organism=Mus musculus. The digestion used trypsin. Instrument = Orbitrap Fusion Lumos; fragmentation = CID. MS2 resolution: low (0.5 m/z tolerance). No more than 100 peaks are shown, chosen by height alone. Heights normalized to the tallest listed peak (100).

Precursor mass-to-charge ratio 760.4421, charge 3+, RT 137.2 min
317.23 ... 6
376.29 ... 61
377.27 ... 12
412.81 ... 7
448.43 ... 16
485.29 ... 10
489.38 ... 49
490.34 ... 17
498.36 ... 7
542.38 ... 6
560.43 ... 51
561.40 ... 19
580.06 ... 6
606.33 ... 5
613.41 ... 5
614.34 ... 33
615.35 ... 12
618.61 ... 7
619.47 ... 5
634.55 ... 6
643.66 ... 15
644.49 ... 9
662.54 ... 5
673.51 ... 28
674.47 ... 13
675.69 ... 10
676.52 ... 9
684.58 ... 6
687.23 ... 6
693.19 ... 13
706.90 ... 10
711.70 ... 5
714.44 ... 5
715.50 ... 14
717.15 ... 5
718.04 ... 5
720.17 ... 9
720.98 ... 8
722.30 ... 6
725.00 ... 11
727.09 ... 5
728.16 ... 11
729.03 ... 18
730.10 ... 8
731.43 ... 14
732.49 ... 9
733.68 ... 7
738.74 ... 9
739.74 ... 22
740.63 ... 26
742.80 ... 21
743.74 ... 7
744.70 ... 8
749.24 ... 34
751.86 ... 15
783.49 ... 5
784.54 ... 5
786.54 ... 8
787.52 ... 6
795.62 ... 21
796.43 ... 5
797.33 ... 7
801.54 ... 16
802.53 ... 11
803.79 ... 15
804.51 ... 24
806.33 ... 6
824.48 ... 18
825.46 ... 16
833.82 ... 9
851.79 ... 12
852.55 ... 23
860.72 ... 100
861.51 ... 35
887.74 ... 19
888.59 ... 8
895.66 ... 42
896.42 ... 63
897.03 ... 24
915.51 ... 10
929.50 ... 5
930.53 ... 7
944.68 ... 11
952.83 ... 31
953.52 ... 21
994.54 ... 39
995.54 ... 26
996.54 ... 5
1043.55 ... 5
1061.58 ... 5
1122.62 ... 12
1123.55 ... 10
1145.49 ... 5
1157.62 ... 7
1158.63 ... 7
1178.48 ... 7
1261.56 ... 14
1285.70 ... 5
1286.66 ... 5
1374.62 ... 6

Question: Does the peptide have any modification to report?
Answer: Yes, list a TMT 6/10/11-plex tag on the N-terminus and a TMT 6/10/11-plex tag on K17.

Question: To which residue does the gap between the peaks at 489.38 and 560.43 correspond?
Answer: The gap is 71.05, which matches alanine (A), residue mass 71.04.

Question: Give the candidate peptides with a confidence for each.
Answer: (+229.16)-SPAEPIAVQNNQQLALK(+229.16)
How sure: 99%

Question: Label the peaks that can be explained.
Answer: 376.29 is y1, 489.38 is y2, 560.43 is y3, 673.51 is y4, 801.54 is y5, 929.50 is y6, 1043.55 is y7, 1157.62 is y8, 1285.70 is y9, 643.66 is y9++, 693.19 is y10++, 833.82 is y13++, 317.23 is b1, 485.29 is b3, 614.34 is b4, 824.48 is b6, 994.54 is b8, 1122.62 is b9, 860.72 is b14++, 896.42 is b15++, 952.83 is b16++, 542.38 is y3-H2O, 377.27 is y1 isotope, 490.34 is y2 isotope, 561.40 is y3 isotope, 615.35 is b4 isotope, 674.47 is y4 isotope, 995.54 is b8 isotope, 1123.55 is b9 isotope

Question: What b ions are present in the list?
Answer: b1, b3, b4, b6, b8, b9, b14, b15 and b16.

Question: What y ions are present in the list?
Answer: y1, y2, y3, y4, y5, y6, y7, y8, y9, y10 and y13.

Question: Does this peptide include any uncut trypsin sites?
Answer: None were missed.

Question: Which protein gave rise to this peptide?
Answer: Integrator complex subunit 7 (Ints7, Q7TQK1), residues 814 to 830.